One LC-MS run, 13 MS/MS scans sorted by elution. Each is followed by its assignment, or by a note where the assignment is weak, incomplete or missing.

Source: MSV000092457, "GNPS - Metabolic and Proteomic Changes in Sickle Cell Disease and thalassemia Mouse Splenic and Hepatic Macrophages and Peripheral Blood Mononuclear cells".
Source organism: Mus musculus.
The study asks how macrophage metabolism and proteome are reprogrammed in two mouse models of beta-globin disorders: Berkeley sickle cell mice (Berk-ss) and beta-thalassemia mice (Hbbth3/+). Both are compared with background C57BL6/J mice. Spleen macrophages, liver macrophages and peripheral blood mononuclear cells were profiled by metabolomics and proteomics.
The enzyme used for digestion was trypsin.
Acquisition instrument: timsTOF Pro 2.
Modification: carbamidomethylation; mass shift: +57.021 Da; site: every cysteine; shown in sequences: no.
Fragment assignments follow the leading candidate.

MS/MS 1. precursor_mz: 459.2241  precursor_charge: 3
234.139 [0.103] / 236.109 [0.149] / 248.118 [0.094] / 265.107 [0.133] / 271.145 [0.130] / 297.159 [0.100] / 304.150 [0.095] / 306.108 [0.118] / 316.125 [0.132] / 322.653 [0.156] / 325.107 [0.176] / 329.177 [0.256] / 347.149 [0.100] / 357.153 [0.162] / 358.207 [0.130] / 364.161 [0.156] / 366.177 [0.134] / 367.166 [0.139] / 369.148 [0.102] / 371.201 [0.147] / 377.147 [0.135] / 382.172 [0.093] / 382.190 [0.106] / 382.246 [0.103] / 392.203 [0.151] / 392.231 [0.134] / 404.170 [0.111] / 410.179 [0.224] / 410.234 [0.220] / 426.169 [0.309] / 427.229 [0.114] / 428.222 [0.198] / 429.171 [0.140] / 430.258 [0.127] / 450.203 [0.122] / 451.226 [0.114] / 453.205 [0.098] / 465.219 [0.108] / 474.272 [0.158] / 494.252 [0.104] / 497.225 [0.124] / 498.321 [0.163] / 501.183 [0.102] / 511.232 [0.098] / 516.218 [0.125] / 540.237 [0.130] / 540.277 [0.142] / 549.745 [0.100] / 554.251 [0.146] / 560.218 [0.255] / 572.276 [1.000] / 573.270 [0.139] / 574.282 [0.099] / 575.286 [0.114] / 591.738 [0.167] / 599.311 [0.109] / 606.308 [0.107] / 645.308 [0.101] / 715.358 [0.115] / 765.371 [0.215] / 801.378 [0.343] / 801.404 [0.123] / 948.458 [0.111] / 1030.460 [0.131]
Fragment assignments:
234.14 y2 +SK
371.20 y3 +H
428.22 y4 +G
572.28 y6 +GS
801.38 y9 +SAA
329.18 b3 +LQS
575.29 b5 +VM[+15.9949]
1030.46 y11-NH3
410.23 b4-H2O
306.11 int. M[+15.9949]SA
369.15 int. SGHS
377.15 int. M[+15.9949]SAA
Sequence: LQSVM[+15.9949]SAAGSGHSK (confidence 90%)

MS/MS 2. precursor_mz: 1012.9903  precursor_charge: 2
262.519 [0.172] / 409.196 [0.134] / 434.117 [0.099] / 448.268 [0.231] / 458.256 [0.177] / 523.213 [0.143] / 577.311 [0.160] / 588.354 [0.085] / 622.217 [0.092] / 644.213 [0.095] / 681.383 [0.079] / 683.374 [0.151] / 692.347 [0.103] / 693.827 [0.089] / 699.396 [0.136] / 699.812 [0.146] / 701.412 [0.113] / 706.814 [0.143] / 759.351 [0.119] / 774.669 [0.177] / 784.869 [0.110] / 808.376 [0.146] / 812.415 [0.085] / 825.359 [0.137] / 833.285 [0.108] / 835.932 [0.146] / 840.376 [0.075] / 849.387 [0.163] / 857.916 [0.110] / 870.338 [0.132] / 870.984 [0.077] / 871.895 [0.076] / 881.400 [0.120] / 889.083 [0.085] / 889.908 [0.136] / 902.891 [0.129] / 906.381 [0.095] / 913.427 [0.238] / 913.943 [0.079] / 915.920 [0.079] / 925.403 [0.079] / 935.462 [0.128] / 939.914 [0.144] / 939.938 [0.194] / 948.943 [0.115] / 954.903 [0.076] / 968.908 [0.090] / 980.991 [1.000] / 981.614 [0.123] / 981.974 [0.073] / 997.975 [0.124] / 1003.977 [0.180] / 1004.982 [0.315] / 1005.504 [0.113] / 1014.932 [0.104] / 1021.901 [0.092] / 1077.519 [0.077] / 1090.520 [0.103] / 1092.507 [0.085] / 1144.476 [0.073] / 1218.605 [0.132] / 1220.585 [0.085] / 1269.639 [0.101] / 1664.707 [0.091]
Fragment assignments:
448.27 y4
577.31 y5 +E
692.35 y6 +D
935.46 y8 +KD
458.26 b4
699.40 b6 +LQ
1090.52 b9 +EM[+15.9949]D
1218.61 b10 +K
1664.71 b14
939.94 b16(2+) +LT
840.38 y14-NH3(2+)
681.38 b6-H2O
1003.98 precursor-H2O(2+)
Sequence: SLKELQEM[+15.9949]DKDDESLTK (confidence 99%)

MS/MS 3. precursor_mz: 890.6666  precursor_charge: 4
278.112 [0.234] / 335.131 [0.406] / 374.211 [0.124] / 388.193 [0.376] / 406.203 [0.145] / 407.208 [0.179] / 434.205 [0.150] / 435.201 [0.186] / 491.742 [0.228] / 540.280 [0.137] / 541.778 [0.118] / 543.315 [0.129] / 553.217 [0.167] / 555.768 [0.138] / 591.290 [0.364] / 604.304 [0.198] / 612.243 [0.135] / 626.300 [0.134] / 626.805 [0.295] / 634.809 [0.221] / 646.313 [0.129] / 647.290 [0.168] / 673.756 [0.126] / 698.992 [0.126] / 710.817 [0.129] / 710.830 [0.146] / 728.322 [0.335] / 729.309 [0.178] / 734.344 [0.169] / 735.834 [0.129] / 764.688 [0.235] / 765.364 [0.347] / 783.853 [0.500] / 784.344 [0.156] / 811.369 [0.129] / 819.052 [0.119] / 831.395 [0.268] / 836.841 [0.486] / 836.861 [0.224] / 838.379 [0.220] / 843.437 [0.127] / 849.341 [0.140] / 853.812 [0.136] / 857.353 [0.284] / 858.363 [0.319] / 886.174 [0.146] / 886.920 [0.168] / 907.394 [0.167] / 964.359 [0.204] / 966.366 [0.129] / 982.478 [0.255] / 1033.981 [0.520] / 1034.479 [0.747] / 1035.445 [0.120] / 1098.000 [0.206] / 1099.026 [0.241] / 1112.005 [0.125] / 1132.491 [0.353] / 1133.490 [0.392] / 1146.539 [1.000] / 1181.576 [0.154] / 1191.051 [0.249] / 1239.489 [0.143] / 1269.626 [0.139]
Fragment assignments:
374.21 y3 +AQR
734.34 y7
831.40 y8 +P
735.83 y14(2+)
1033.98 y20(2+)
1098.00 y22(2+) +GA
1146.54 y23(2+) +P
764.69 y23(3+)
982.48 b9
491.74 b9(2+)
555.77 b10(2+) +Q
1181.58 b11 +A
591.29 b11(2+)
634.81 b12(2+) +S
765.36 b7-NH3
626.30 b12-NH3(2+)
843.44 b17-H2O(2+)
886.17 precursor-H2O(4+)
1034.48 y20(2+)+i
Sequence: DEKPIQAEAQASPGAPINQSGHQDTTGPGSTDAQR (confidence 90%)

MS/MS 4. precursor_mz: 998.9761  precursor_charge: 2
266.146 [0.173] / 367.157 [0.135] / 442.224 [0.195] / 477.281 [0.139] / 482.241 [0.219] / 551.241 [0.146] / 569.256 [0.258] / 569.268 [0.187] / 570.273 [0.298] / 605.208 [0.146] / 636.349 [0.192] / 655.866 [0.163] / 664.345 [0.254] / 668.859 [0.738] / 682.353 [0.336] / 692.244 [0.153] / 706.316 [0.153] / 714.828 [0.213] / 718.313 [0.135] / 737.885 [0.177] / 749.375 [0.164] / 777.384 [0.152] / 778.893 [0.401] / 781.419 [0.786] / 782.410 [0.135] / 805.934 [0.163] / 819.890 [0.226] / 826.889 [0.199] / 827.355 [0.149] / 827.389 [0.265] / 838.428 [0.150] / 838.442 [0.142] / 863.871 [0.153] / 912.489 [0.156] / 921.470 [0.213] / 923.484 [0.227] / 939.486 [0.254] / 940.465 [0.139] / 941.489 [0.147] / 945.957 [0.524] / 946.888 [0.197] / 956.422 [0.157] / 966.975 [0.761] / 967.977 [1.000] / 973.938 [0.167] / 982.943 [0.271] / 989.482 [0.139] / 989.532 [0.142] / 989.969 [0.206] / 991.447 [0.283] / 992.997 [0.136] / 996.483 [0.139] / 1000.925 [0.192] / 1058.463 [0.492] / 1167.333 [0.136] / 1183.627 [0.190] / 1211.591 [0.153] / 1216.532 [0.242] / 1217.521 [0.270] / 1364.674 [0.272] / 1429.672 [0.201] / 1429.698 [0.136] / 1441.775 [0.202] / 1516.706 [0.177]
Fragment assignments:
1058.46 y8
1216.53 y10 +GT
826.89 y14(2+)
482.24 b5
569.27 b6 +S
682.35 b7 +L
781.42 b8 +V
838.44 b9 +G
939.49 b10 +T
664.35 b7-H2O
966.98 precursor-CH4SO(2+)
989.97 precursor-H2O(2+)
827.39 y14(2+)+i
Sequence: TTAAHSLVGTPYYM[+15.9949]SPER (confidence 90%)

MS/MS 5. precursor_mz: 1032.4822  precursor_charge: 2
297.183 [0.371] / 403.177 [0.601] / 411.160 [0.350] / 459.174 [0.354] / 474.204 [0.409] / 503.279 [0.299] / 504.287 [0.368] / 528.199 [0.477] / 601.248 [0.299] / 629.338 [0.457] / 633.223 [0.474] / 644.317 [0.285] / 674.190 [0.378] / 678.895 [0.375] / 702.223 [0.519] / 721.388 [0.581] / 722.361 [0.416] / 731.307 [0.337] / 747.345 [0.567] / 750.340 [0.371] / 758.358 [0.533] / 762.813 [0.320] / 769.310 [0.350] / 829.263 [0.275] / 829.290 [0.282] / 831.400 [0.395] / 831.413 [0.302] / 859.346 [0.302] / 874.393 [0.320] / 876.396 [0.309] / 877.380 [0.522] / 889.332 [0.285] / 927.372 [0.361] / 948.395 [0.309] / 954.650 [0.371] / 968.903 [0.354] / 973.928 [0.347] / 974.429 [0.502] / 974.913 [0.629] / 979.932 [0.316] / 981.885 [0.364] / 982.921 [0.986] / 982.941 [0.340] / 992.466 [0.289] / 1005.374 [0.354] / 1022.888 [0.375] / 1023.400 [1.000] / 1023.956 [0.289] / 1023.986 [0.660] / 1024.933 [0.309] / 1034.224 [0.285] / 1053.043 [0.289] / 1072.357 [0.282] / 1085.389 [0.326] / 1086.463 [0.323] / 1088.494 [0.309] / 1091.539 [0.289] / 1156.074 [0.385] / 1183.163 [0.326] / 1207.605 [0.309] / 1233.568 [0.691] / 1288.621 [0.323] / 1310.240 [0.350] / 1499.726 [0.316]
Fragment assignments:
403.18 b4
644.32 b6 +LQ
758.36 b7 +N
974.43 b9 +TD
1023.96 precursor-NH3(2+)
Sequence: DSTVLQNTDGKNTEEWAR (confidence 60%)

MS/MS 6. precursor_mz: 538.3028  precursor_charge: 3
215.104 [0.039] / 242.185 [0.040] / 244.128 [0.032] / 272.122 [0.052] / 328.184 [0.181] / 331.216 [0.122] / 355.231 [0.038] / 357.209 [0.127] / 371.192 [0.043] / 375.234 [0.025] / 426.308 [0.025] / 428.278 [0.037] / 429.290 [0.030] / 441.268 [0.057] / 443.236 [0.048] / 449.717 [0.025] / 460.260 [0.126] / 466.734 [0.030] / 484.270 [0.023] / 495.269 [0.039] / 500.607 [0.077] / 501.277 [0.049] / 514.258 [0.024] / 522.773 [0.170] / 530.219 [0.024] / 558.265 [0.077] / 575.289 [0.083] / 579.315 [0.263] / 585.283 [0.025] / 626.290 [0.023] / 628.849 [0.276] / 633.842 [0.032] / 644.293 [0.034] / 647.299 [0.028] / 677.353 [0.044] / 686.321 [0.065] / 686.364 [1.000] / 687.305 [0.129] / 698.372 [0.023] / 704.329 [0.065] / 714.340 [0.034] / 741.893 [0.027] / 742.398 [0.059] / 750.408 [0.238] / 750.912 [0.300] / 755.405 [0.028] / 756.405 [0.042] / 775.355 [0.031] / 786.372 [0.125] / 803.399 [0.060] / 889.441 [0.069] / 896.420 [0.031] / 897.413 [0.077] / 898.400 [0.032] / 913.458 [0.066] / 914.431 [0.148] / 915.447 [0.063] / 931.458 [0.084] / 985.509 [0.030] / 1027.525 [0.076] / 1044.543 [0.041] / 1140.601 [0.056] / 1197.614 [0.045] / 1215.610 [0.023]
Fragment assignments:
331.22 y2 +RR
460.26 y3 +E
575.29 y4 +D
704.33 y5 +E
803.40 y6 +V
931.46 y7 +Q
1044.54 y8 +L
522.77 y8(2+)
579.32 y9(2+) +L
628.85 y10(2+) +V
686.36 y11(2+) +D
750.41 y12(2+) +K
500.61 y12(3+)
242.19 b2 +LK
357.21 b3 +D
443.24 y3-NH3
558.27 y4-NH3
686.32 y5-H2O
687.31 y5-NH3
786.37 y6-NH3
914.43 y7-NH3
1027.53 y8-NH3
514.26 y8-NH3(2+)
1140.60 y9-NH3
677.35 y11-H2O(2+)
741.89 y12-NH3(2+)
215.10 int. DV
244.13 int. KD
328.18 int. DVL
355.23 int. LLQ
441.27 int. DVLL
530.22 int. EDER
750.91 y12(2+)+i
Sequence: LKDVLLQVEDERR (confidence 99%)

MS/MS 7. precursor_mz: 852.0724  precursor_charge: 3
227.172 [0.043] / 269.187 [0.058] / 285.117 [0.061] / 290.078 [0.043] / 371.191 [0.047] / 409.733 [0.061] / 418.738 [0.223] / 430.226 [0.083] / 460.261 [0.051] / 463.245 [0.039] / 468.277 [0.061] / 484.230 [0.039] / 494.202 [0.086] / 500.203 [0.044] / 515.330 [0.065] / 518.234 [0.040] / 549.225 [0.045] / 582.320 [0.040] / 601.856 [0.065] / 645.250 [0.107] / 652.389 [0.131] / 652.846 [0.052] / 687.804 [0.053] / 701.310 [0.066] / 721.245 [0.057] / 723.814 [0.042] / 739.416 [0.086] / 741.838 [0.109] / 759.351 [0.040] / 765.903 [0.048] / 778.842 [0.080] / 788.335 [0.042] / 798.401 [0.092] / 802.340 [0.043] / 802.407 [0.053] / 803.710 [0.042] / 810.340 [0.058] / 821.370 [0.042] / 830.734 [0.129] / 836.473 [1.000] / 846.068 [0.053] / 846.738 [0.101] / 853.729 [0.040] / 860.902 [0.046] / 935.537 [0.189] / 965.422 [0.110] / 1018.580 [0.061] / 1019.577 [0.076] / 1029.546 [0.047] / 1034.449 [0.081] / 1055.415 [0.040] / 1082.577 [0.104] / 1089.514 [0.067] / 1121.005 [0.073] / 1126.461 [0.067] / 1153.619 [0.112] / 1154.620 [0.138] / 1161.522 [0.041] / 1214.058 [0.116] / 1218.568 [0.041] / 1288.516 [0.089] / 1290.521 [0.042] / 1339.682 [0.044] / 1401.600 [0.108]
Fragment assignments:
515.33 y5
652.39 y6 +H
739.42 y7 +S
836.47 y8 +P
418.74 y8(2+)
935.54 y9 +V
468.28 y9(2+)
1082.58 y10 +M[+15.9949]
1153.62 y11 +A
430.23 b4
965.42 b8
1288.52 b10 +CY
1401.60 b11 +L
701.31 b11(2+)
810.34 b13(2+) +AM[+15.9949]
409.73 y8-H2O(2+)
1018.58 y10-CH4SO
1161.52 y20-NH3(2+)
846.07 precursor-H2O(3+)
1019.58 y10-CH4SO+i
1154.62 y11+i
Sequence: KSVDDYQECYLAM[+15.9949]VPSHAVVAR (confidence 90%)

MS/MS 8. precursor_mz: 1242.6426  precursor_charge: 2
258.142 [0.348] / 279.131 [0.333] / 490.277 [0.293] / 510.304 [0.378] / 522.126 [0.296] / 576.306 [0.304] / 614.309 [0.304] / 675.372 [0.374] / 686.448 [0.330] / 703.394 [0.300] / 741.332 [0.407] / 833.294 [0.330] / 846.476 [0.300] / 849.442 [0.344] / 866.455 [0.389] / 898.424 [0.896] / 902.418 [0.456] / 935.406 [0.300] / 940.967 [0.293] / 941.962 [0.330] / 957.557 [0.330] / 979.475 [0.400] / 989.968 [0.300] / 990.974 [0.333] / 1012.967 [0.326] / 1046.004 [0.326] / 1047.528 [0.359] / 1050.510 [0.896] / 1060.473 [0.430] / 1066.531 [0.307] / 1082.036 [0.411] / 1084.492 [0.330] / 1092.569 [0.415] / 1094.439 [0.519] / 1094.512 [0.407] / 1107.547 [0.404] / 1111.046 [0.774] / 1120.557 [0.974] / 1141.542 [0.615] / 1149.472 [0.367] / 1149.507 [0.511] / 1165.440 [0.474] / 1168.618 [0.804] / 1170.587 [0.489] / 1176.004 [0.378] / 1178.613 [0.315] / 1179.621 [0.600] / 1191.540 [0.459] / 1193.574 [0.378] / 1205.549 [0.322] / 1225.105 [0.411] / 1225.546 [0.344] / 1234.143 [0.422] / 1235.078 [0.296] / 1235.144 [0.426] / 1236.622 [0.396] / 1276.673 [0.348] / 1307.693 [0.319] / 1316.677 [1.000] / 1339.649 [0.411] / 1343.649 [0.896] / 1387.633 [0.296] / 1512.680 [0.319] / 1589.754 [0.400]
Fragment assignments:
979.48 y8
1094.51 y9 +D
1193.57 y10 +V
614.31 b6
1178.61 b11
1047.53 b10-H2O
1111.05 b20-H2O(2+)
1234.14 precursor-NH3(2+)
Sequence: VGIQTDEKGHILVDEFQNTNVK (confidence 60%)

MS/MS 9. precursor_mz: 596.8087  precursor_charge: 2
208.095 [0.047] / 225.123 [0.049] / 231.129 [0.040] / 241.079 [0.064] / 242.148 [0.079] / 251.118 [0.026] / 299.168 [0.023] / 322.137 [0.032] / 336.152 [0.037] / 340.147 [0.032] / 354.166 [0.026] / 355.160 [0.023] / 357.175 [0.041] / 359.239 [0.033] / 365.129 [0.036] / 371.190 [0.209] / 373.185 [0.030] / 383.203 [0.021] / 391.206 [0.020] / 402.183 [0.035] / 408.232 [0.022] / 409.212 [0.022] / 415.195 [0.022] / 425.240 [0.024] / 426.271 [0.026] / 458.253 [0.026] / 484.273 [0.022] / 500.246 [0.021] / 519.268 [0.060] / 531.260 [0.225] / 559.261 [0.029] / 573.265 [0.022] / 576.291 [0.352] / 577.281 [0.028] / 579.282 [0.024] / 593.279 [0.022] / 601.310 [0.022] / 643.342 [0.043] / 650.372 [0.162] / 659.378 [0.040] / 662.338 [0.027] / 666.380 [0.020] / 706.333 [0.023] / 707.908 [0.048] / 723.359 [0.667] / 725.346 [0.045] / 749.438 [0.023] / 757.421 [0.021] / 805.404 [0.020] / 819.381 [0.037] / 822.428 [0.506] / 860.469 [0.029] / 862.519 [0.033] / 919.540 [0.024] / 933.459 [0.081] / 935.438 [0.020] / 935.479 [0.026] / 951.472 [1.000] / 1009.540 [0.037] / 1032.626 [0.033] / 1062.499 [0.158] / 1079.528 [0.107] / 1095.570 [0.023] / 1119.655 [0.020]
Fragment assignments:
359.24 y3 +AIR
519.27 y4 +C
576.29 y5 +G
723.36 y6 +F
822.43 y7 +V
951.47 y8 +E
1079.53 y9 +Q
242.15 b2 +LQ
371.19 b3 +E
559.26 y5-NH3
706.33 y6-NH3
805.40 y7-NH3
933.46 y8-H2O
1062.50 y9-NH3
531.26 y9-H2O(2+)
225.12 b2-NH3
354.17 b3-NH3
357.18 int. QEV
365.13 int. FGC
Sequence: LQEVFGCAIR (confidence 99%)

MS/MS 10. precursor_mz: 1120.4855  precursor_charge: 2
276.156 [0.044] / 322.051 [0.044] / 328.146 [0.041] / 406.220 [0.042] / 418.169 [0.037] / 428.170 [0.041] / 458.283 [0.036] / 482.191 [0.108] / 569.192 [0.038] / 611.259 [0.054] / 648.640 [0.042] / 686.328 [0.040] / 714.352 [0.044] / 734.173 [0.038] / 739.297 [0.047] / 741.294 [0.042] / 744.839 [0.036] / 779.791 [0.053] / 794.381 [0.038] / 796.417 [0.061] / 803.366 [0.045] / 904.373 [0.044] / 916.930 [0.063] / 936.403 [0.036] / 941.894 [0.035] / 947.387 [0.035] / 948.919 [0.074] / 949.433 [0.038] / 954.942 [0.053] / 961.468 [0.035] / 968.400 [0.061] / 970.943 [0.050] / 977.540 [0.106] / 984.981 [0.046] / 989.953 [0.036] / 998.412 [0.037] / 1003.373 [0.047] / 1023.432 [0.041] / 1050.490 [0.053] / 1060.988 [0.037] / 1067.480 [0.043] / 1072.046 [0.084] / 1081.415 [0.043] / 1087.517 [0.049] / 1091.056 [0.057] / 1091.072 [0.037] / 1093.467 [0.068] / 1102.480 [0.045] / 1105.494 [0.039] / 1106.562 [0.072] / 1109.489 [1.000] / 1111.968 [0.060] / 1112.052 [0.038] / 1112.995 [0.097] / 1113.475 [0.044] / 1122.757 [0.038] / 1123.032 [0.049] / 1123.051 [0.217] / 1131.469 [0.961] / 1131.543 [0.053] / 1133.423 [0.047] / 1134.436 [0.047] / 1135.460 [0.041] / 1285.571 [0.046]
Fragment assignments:
796.42 y7
482.19 b4
739.30 b6 +QE
779.79 b14(2+)
968.40 b17(2+) +YLT
1111.97 precursor-NH3(2+)
Sequence: DQTHQEGCCGSLANYLTSAK (confidence 90%)

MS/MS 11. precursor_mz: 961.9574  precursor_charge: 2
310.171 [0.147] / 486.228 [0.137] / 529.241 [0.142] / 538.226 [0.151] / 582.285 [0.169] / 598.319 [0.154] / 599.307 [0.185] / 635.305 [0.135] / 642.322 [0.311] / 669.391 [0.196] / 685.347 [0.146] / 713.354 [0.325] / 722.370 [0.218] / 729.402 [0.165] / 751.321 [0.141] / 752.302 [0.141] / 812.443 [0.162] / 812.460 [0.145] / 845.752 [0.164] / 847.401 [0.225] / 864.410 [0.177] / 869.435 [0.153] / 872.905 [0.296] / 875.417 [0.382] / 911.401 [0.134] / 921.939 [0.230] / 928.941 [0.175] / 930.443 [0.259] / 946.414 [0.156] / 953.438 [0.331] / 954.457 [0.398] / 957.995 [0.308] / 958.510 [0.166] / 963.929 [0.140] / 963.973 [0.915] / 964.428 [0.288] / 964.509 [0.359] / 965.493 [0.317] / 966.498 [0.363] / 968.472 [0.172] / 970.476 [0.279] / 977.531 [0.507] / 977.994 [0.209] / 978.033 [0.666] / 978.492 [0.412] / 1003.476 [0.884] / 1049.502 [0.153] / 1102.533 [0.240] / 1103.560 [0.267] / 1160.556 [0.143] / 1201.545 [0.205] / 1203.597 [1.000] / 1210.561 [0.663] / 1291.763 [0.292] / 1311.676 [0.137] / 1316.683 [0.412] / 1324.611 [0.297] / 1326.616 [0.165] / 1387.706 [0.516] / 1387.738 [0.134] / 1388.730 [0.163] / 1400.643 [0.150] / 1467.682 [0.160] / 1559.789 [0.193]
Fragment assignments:
310.17 y2 +YK
722.37 y6
869.44 y7 +F
1210.56 y10 +PED
1324.61 y11 +N
486.23 b5
599.31 b6 +I
713.35 b7 +N
1201.55 b11
582.29 b6-NH3
953.44 precursor-NH3(2+)
Sequence: GKNDAINPEDFPESVYK (confidence 90%)

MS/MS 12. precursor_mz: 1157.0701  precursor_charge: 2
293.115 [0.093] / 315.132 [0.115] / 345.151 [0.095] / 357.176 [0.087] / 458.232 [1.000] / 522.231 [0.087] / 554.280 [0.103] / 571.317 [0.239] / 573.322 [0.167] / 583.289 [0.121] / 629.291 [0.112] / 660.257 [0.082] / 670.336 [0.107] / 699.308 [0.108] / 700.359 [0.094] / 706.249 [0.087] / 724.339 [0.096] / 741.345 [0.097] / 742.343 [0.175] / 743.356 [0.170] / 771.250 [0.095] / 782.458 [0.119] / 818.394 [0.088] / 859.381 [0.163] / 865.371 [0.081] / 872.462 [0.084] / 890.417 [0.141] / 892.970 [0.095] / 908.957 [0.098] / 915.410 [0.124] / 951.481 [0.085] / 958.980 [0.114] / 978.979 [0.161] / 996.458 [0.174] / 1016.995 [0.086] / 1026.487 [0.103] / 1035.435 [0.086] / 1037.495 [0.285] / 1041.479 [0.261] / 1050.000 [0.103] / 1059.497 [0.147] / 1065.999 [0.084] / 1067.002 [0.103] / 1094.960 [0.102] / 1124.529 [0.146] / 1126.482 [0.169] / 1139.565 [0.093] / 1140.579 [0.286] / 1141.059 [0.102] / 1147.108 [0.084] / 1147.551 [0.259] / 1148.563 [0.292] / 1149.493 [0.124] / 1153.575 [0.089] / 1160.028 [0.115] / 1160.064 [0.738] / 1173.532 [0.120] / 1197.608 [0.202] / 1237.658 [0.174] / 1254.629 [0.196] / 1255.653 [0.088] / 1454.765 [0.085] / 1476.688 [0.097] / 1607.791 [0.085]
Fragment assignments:
458.23 y4
571.32 y5 +L
700.36 y6 +E
1140.58 y10
1197.61 y11 +G
1254.63 y12 +G
1454.77 y14 +SL
978.98 y20(2+)
357.18 b4
629.29 b8
859.38 b10 +TE
1059.50 b12 +SL
1173.53 b14 +GG
1041.48 b12-H2O
1148.56 precursor-NH3(2+)
315.13 int. ADGA
Sequence: LGADGAGSTESLGGPLETELPEGR (confidence 90%)

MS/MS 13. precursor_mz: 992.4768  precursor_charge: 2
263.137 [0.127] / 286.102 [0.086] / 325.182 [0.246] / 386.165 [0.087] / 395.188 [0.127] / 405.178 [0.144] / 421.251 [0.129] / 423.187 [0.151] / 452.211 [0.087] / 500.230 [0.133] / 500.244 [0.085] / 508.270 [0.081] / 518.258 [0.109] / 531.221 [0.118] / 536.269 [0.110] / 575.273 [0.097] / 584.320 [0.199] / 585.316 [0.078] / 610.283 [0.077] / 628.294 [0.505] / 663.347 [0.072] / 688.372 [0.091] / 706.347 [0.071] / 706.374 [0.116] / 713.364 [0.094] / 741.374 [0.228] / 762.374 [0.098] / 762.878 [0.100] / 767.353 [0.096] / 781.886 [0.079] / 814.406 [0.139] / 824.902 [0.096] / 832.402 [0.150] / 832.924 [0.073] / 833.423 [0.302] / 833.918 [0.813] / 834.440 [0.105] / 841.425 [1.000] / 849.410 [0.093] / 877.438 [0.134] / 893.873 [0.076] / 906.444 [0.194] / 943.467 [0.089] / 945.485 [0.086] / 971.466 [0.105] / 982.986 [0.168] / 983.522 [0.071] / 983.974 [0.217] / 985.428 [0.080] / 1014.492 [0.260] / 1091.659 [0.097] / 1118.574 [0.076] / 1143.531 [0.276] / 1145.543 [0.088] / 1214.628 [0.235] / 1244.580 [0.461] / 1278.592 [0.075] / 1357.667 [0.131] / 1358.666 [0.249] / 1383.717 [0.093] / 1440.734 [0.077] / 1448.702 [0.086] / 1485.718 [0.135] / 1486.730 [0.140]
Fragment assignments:
832.40 y8
945.49 y9 +L
1278.59 y12 +DAM[+15.9949]
1448.70 y14 +GI
423.19 b4
536.27 b5 +I
706.37 b7 +GI
1145.54 y11-H2O
405.18 b4-H2O
518.26 b5-H2O
575.27 b6-H2O
688.37 b7-H2O
983.97 precursor-NH3(2+)
Sequence: TGTYIGIDAM[+15.9949]LEGLEAEGK (confidence 90%)
Apparently also in the isolation window: SSEPVQLTEAETEYFVR (2+, m/z 992.98): b5 500.23, y4 584.32, b6 628.29, y5 713.36, b7 741.37, y6 814.41, b9 971.47, y8 1014.49, y9 1143.53, y10 1244.58, y11 1357.67, y12 1485.72